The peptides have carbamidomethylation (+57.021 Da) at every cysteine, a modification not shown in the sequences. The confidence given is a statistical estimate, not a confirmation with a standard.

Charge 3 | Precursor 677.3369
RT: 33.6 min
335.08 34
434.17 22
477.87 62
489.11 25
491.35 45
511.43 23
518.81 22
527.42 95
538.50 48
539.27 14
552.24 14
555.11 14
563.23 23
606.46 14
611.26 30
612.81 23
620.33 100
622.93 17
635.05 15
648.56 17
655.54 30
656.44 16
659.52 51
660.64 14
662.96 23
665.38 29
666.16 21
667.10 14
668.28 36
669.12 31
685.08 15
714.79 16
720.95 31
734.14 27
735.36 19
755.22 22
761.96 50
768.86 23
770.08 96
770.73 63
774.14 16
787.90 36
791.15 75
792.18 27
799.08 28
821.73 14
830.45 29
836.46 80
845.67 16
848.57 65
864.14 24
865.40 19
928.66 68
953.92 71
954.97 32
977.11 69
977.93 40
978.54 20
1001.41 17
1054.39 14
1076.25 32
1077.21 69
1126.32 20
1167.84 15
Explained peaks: {"y2": 335.08, "y3": 434.17, "y8 2+": 477.87, "b8 2+": 489.11, "y4": 491.35, "y9 2+": 527.42, "b9 2+": 538.50, "b10 2+ or y5": 620.33, "y6": 734.14, "y13 2+": 755.22, "b13 2+": 770.08, "y7-NH3": 774.14, "y7": 791.15, "y7 isotope": 792.18, "b14 2+": 799.08, "b15 2+": 848.57, "b7": 864.14, "b16 2+": 928.66}
Putative IDs:
1) MYKVNDLIVYGNEGVCR: 0.99
Elemental formula: C88H140N24O27S2; Calculated monoisotopic mass: 2028.9761 Da; Intensity explained: 40%; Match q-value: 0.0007; Taxon: Trichococcus patagoniensis; Measured neutral mass: 2028.989 Da; Order not shown by the fragments: M1-V4, N5-L7, N12-E13

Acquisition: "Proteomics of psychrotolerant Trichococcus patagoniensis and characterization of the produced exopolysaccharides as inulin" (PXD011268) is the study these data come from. Organism(s): Trichococcus patagoniensis. Sample details: strain: DSM 18806T; material: cells; treatment: growth at 0 °C; extract: French press lysate, in-gel tryptic digest; fraction: gel slice d. Digest: trypsin. The fragmentation method was CID, and the measurements were made on LTQ Orbitrap. Expect fragment mass errors of up to 0.5 m/z.